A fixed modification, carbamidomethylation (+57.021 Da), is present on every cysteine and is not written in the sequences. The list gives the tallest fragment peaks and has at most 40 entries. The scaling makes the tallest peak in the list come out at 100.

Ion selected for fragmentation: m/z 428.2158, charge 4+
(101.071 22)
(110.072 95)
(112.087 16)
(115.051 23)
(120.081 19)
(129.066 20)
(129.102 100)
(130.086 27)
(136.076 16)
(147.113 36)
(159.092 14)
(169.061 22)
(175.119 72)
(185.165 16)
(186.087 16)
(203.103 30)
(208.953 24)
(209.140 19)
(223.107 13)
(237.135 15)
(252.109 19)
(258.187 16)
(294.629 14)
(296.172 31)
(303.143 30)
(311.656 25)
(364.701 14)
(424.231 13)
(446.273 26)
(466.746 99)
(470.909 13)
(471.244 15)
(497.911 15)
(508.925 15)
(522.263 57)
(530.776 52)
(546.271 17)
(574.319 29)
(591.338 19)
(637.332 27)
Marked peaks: 175.119 y1 +R, 591.338 y4 +PYR, 296.172 y4²⁺, 364.701 y5²⁺ +H, 466.746 y7²⁺ +GF, 530.776 y8²⁺ +Q, 637.332 y10²⁺ +NV, 470.909 y11³⁺ +H, 508.925 y12³⁺ +N, 186.087 b2 +GQ, 522.263 y8-NH3²⁺, 169.061 b2-NH3, 252.109 int NH, 101.071 Q immonium, 110.072 H immonium, 112.087 R-NH3 immonium, 120.081 F immonium, 136.076 Y immonium, 471.244 y11³⁺ isotope
Top candidate: GQNHNVQGFHPYRR [firm, 99%]
PTMs: none
Formula: C74H108N28O20
Calculated mass: 1708.8295 Da
Precursor error: +2.7 ppm
Matched intensity: 55%
Protein match: DAZ-associated protein 1 (DAZAP1, Q96EP5)
Protein positions: 394-407

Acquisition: organism=Homo sapiens. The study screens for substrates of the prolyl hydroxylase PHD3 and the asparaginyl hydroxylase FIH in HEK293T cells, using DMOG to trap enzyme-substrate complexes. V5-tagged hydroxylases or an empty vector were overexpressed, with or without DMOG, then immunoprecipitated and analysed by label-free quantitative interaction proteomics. The sample: strain: HEK293T; medium: DMEM with 10% fetal calf serum and 2 mM glutamine; method: Q Exactive, HCD, label-free. Enzymatic digestion was performed using trypsin. The method of fragmentation was HCD.